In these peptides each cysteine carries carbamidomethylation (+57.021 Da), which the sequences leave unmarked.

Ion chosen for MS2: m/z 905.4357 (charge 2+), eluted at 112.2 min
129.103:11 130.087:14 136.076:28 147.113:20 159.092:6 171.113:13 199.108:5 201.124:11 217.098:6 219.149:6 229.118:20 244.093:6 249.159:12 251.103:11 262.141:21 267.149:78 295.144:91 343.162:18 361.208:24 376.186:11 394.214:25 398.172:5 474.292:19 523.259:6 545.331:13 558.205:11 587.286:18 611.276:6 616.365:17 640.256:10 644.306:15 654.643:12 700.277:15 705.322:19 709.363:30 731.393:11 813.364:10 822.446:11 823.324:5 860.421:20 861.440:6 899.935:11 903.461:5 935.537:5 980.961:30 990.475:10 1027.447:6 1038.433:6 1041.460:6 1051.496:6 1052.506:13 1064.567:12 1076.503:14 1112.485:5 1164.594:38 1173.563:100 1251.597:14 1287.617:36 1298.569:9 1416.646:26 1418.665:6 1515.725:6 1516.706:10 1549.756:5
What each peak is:
y_11	1173.563
b_2	295.144
a_2	267.149
y_12	1287.617
y_13	1416.646
b_3	394.214
y_3	361.208
y_2	262.141
y_1	147.113
internal-VE	229.118
y_4	474.292
y_11^2	587.286
internal-VEN	343.162
y_6	616.365
y_12^2	644.306
y_10	1076.503
y_1-NH3	130.087
y_5	545.331
internal-PSEED	558.205
internal-FVE	376.186
y_7	731.393
y_1-H2O	129.103
internal-VE-CO	201.124
internal-EN	244.093
y_14	1515.725
b_4	523.259
Sequence: FFVENPSEEDAAIVDK (0.99)
Modifications: none | Molecular formula: C81H120N18O29 | Monoisotopic mass: 1808.8469 Da | Backbone bonds with an ion: 12 of 15 | Species: Homo sapiens | Order not shown by the fragments: S7-E9

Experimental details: Species sampled: Homo sapiens. Recorded for this sample: material: peripheral blood mononuclear cell nuclear extract; treatment: none (nuclear proteome); extract: nuclear extract, FASP digest; method: label-free, SAX fractionation; fraction: SAX pH 3. Frag. method: HCD.